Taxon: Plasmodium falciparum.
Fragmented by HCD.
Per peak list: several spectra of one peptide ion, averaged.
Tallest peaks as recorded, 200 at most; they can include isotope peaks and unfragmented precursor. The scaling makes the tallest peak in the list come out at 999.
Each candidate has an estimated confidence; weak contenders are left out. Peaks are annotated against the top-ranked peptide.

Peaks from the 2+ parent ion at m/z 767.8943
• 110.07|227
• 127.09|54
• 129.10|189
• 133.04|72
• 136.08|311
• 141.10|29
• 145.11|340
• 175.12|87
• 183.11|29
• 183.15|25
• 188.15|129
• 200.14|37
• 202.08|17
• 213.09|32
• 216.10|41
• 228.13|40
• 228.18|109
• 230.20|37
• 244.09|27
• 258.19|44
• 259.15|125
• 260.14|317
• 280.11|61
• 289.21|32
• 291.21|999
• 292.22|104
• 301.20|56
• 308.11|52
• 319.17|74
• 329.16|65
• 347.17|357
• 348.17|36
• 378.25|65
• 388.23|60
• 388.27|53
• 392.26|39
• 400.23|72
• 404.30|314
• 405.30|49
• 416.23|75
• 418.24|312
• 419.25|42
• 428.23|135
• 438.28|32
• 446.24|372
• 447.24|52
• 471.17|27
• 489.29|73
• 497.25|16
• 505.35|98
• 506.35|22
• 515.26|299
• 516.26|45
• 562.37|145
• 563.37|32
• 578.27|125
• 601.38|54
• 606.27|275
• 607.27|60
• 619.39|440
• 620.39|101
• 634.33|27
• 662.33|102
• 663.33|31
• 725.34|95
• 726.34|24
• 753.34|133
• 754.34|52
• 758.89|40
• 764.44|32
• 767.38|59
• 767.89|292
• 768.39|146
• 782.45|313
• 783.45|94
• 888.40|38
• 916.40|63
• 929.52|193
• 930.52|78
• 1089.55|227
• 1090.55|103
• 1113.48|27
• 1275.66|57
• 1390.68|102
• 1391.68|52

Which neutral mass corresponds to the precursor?
Subtract 1.00728 from the m/z and multiply the result by 2: 1533.774 Da.

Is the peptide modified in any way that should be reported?
Yes. To be listed: an iTRAQ 4-plex tag on the N-terminus, carbamidomethylation on C4 and an iTRAQ 4-plex tag on K11.

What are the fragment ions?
[(133.04, "Imm-C(cam)"), (136.08, "Imm-Y"), (145.11, "intact tag"), (216.10, "int(GGT)"), (260.14, "b1"), (280.11, "int(C[Carbamidomethyl]F-CO)"), (291.21, "y1"), (292.22, "y1 13C"), (308.11, "int(C[Carbamidomethyl]F)"), (319.17, "a2"), (329.16, "b2-H2O"), (347.17, "b2"), (348.17, "b2 13C"), (404.30, "y2"), (405.30, "y2 13C"), (418.24, "a3"), (419.25, "a3 13C"), (428.23, "b3-H2O"), (446.24, "b3"), (447.24, "b3 13C"), (471.17, "int(C[Carbamidomethyl]FY)"), (505.35, "y3"), (506.35, "y3 13C"), (562.37, "y4"), (563.37, "y4 13C"), (578.27, "a4"), (601.38, "y5-H2O"), (606.27, "b4"), (607.27, "b4 13C"), (619.39, "y5"), (620.39, "y5 13C"), (725.34, "a5"), (726.34, "a5 13C"), (753.34, "b5"), (754.34, "b5 13C"), (758.89, "precursor-H2O²⁺"), (764.44, "y6-H2O"), (767.89, "precursor²⁺"), (768.39, "precursor²⁺ 13C"), (782.45, "y6"), (783.45, "y6 13C"), (888.40, "a6"), (916.40, "b6"), (929.52, "y7"), (930.52, "y7 13C"), (1089.55, "y8"), (1090.55, "y8 13C"), (1113.48, "b9-H2O"), (1275.66, "y10")]

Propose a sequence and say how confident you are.
[iTRAQ4plex]-DSVC[Carbamidomethyl]FYGGTLK[iTRAQ4plex] (high)

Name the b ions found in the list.
b1, b2, b3, b4, b5 and b6.

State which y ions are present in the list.
y1, y2, y3, y4, y5, y6, y7, y8 and y10.